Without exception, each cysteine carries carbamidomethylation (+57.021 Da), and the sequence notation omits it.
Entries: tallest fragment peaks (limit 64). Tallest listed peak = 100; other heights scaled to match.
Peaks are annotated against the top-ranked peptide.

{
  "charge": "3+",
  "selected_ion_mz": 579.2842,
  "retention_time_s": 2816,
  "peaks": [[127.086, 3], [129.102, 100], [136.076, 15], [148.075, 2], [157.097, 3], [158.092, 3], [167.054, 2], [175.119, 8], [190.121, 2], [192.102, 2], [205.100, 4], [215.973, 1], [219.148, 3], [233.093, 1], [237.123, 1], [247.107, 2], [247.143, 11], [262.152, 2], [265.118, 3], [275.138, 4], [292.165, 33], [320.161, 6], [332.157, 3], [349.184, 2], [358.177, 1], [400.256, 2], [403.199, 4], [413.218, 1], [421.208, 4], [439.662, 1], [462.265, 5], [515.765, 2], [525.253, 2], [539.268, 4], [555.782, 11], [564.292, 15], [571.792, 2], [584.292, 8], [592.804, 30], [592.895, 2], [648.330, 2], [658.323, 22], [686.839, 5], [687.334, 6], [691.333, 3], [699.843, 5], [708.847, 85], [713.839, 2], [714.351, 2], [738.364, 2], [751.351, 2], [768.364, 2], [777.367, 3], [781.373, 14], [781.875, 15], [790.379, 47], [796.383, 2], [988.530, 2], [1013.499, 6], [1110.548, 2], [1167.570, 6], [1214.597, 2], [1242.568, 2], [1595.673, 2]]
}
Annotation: none
Suggested sequence: unknown

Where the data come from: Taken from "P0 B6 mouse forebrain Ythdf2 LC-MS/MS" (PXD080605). Material from Mus musculus was analysed. Sample conditions: strain: C57BL/6; material: forebrain; time: postnatal day 0; genotype: Mettl14 conditional knockout (Nestin-Cre); treatment: IgG control pull-down; extract: co-immunoprecipitation, in-gel digest. Enzymatic digestion was performed using trypsin. The peptide ions were fragmented by HCD; the mass spectrometer was Q Exactive Plus.